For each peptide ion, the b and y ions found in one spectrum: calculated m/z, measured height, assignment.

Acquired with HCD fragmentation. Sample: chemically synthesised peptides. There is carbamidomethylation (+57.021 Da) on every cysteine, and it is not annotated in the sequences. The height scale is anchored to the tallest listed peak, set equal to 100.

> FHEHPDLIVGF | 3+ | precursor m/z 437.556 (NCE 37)
166.0863 [100] (y1)
382.1616 [54] (b6++)
223.1077 [20] (y2)
551.2361 [18] (b4)
763.3158 [17] (b6)
285.1346 [16] (b2)
876.3999 [12] (b7)
414.1772 [10] (b3)
438.7036 [8] (b7++)
989.4839 [3] (b8)

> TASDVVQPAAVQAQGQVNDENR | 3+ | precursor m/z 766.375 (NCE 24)
798.8899 [100] (y15++)
931.4228 [67] (y8)
701.3464 [38] (b7)
1059.4813 [34] (y9)
1130.5184 [31] (y10)
474.2195 [29] (b5)
573.2878 [26] (b6)
940.4734 [21] (b10)
1258.5770 [17] (y11)
375.1510 [14] (b4)
874.4013 [13] (y7)
565.7629 [13] (y10++)
679.3264 [12] (y12++)
1039.5419 [12] (b11)
289.1619 [11] (y2)
862.9192 [10] (y16++)
173.0921 [10] (b2)
530.2443 [8] (y9++)
175.1190 [7] (y1)
629.7922 [7] (y11++)
869.4363 [6] (b9)
1357.6455 [6] (y12)
418.2045 [6] (y3)
1238.6376 [4] (b13)
1596.7725 [4] (y15)
260.1241 [3] (b3)

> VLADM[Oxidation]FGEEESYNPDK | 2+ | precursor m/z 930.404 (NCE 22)
359.1925 [100] (y3)
824.3276 [64] (y14++)
1167.4800 [63] (y10)
213.1598 [40] (b2)
1314.5485 [40] (y11)
473.2354 [39] (y4)
723.3308 [29] (y6)
981.4160 [27] (y8)
693.3276 [26] (b6)
1501.6151 [26] (b13)
1647.6479 [22] (y14)
852.3734 [21] (y7)
880.8696 [21] (y15++)
788.8090 [18] (y13++)
546.2592 [17] (b5)
1576.6108 [17] (y13)
399.2238 [16] (b4)
1461.5839 [14] (y12)
284.1969 [14] (b3)
1110.4586 [13] (y9)
1137.4769 [13] (b10)
879.3917 [11] (b8)
636.2988 [11] (y5)
731.2956 [10] (y12++)
1387.5723 [10] (b12)
1008.4343 [10] (b9)
147.1128 [9] (y1)
750.3491 [5] (b7)
262.1397 [4] (y2)
1713.6948 [3] (b15)
1224.5089 [3] (b11)

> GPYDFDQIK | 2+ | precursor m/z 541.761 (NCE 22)
765.3777 [100] (y6)
928.4411 [97] (y7)
155.0815 [70] (b2)
513.2505 [59] (y8++)
650.3508 [50] (y5)
318.1448 [34] (b3)
433.1718 [29] (b4)
503.2824 [24] (y4)
464.7242 [22] (y7++)
147.1128 [21] (y1)
936.4098 [10] (b8)
388.2554 [9] (y3)
260.1969 [8] (y2)
580.2402 [8] (b5)
695.2672 [7] (b6)
823.3257 [4] (b7)

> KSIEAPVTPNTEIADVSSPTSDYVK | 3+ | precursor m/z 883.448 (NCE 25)
983.4680 [100] (y9)
826.4669 [56] (b8)
809.4039 [54] (y7)
529.2980 [51] (b5)
896.4360 [50] (y8)
1268.6005 [44] (y12)
1197.5634 [34] (y11)
634.3301 [26] (b12++)
783.9041 [26] (b15++)
690.8721 [24] (b13++)
1267.6528 [21] (b12)
725.4192 [21] (b7)
833.4384 [20] (b16++)
1082.5364 [19] (y10)
726.3907 [19] (b14++)
911.9389 [13] (y17++)
1381.6846 [12] (y13)
569.8088 [11] (b11++)
147.1128 [9] (y1)
876.9543 [8] (b17++)
458.2609 [8] (b4)
611.3035 [7] (y5)
1037.5626 [6] (b10)
1138.6102 [6] (b11)
409.2445 [5] (y3)
246.1812 [4] (y2)
1380.7369 [4] (b13)
1060.5233 [4] (y20++)
712.3512 [4] (y6)
524.2715 [4] (y4)
405.2056 [3] (y7++)
962.4627 [2] (y18++)
1251.6160 [2] (b24++)
1451.7740 [2] (b14)
1566.8010 [2] (b15)
519.2849 [2] (b10++)
329.2183 [2] (b3)
920.4703 [1] (b18++)
448.7216 [1] (y8++)
1510.7272 [1] (y14)
1019.5206 [1] (b20++)
806.3911 [1] (y15++)

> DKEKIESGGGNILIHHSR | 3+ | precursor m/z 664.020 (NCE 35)
536.2688 [100] (y4)
649.3528 [76] (y5)
762.4370 [59] (y6)
399.2099 [58] (y3)
175.1190 [42] (y1)
268.6380 [29] (y4++)
262.1510 [26] (y2)
373.1718 [25] (b3)
558.2700 [23] (b11++)
745.3972 [19] (y14++)
244.1292 [19] (b2)
1115.5327 [16] (b11)
624.3338 [14] (y12++)
688.8551 [14] (y13++)
325.1801 [12] (y5++)
501.2667 [11] (b4)
743.3934 [10] (b6)
381.7221 [9] (y6++)
809.4446 [9] (y15++)
875.5210 [8] (y7)
614.8120 [8] (b12++)
580.8178 [7] (y11++)
1001.4898 [6] (b10)
1247.6604 [6] (y12)
887.4469 [5] (b8)
438.2641 [4] (y7++)
873.9659 [4] (y16++)
1228.6168 [4] (b12)
1160.6283 [4] (y11)
671.3541 [4] (b13++)
523.7963 [3] (y9++)
1103.6068 [2] (y10)
200.1086 [2] (y3++)
552.3071 [2] (y10++)
830.4254 [2] (b7)

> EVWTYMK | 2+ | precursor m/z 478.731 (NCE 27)
728.3436 [100] (y5)
542.2643 [83] (y4)
441.2166 [43] (y3)
278.1533 [28] (y2)
147.1128 [26] (y1)
364.6754 [24] (y5++)
229.1183 [12] (b2)
827.4120 [3] (y6)
414.2097 [1] (y6++)

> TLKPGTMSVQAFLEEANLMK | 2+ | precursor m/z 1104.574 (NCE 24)
933.4604 [100] (y17++)
997.5079 [57] (y18++)
1865.9136 [56] (y17)
1293.6508 [13] (y11)
343.2340 [11] (b3)
576.3174 [9] (y5)
966.0008 [9] (b18++)
1094.5551 [8] (y9)
278.1533 [8] (y2)
834.4026 [7] (y7)
1165.5922 [7] (y10)
215.1390 [7] (b2)
505.2803 [7] (y4)
1479.7512 [6] (y13)
729.3964 [6] (b7)
1610.7916 [6] (y14)
947.4866 [6] (y8)
909.4587 [5] (b17++)
1632.8302 [5] (b15)
1503.7876 [5] (b14)
915.4968 [5] (b9)
1043.5554 [5] (b10)
1768.8608 [4] (y16)
598.3559 [4] (b6)
391.2374 [4] (y3)
1114.5925 [4] (b11)
705.3600 [4] (y6)
440.2867 [3] (b4)
816.4284 [3] (b8)
1817.9102 [3] (b17)
1392.7191 [3] (y12)
1703.8673 [2] (b16)
1261.6609 [2] (b12)
147.1128 [2] (y1)
1930.9943 [2] (b18)
852.4373 [2] (b16++)
1374.7450 [2] (b13)

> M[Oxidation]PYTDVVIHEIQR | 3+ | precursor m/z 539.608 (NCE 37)
682.3631 [100] (y5)
545.3042 [68] (y4)
341.6852 [64] (y5++)
795.4471 [58] (y6)
416.2616 [30] (y3)
894.5156 [28] (y7)
175.1190 [18] (y1)
398.2272 [15] (y6++)
605.3329 [12] (y10++)
1108.6110 [10] (y9)
447.7614 [9] (y7++)
1209.6586 [8] (y10)
993.5840 [8] (y8)
303.1775 [8] (y2)
723.3018 [8] (b6)
245.0954 [7] (b2)
497.2956 [6] (y8++)
686.8646 [6] (y11++)
554.8091 [5] (y9++)
624.2334 [4] (b5)
408.1588 [4] (b3)
822.3702 [2] (b7)
1372.7219 [1] (y11)
735.3910 [1] (y12++)

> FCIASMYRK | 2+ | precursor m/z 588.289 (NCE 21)
868.4709 [100] (y7)
308.1064 [92] (b2)
755.3868 [80] (y6)
579.2595 [52] (b5)
684.3497 [42] (y5)
514.7545 [35] (y8++)
421.1904 [28] (b3)
492.2275 [20] (b4)
147.1128 [17] (y1)
515.2359 [7] (b8++)
466.2773 [7] (y3)
597.3177 [6] (y4)
1028.5016 [6] (y8)
434.7391 [6] (y7++)
1029.4645 [5] (b8)
303.2139 [3] (y2)

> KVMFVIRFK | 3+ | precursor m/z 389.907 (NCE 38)
563.3664 [100] (y4)
809.5032 [97] (y6)
662.4348 [89] (y5)
450.2823 [37] (y3)
147.1128 [28] (y1)
940.5437 [27] (y7)
294.1812 [23] (y2)
228.1707 [12] (b2)
359.2112 [9] (b3)
506.2795 [7] (b4)
405.2552 [5] (y6++)
331.7210 [3] (y5++)
282.1868 [2] (y4++)

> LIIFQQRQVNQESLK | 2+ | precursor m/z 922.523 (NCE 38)
227.1754 [100] (b2)
147.1128 [41] (y1)
347.2289 [27] (y3)
340.2595 [20] (b3)
260.1969 [19] (y2)
1240.7161 [17] (b10)
899.5461 [14] (b7)
476.2715 [13] (y4)
1126.6731 [12] (b9)
718.3730 [9] (y6)
1617.8707 [9] (y13)
1357.7183 [8] (y11)
1027.6047 [8] (b8)
1497.8173 [8] (b12)
1229.6597 [6] (y10)
1584.8492 [6] (b13)
604.3301 [5] (y5)
1368.7747 [5] (b11)
1101.6011 [4] (y9)
809.4390 [3] (y13++)
615.3865 [3] (b5)
684.8909 [3] (b11++)